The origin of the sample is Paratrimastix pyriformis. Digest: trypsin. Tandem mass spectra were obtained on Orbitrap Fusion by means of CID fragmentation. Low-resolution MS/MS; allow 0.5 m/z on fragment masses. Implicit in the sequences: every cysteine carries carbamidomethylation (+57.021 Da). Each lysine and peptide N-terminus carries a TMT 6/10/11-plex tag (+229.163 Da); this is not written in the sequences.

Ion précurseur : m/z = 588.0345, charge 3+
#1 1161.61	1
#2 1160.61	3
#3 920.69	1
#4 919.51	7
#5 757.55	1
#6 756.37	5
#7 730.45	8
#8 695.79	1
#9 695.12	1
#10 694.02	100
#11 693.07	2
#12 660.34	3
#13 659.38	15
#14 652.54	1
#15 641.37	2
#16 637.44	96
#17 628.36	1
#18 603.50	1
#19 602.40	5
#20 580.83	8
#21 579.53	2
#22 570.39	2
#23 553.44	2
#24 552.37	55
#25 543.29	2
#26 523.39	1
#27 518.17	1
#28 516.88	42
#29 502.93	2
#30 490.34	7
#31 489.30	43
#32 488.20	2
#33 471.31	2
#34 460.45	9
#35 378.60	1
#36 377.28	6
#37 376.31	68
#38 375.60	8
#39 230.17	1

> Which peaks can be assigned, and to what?
376.31 [y1]; 377.28 [y1 13C]; 460.45 [b6++]; 471.31 [y2-H2O]; 489.30 [y2]; 490.34 [y2 13C]; 516.88 [b7++]; 552.37 [b8++]; 580.83 [b9++]; 602.40 [y3]; 603.50 [y3 13C]; 628.36 [b4]; 637.44 [b10++]; 659.38 [y4]; 660.34 [y4 13C]; 694.02 [b11++]; 730.45 [y5]; 756.37 [b5]; 757.55 [b5 13C]; 919.51 [b6]; 920.69 [b6 13C]; 1160.61 [b9]; 1161.61 [b9 13C]

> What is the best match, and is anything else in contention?
DIGLQYIAGLLK - firm, 99%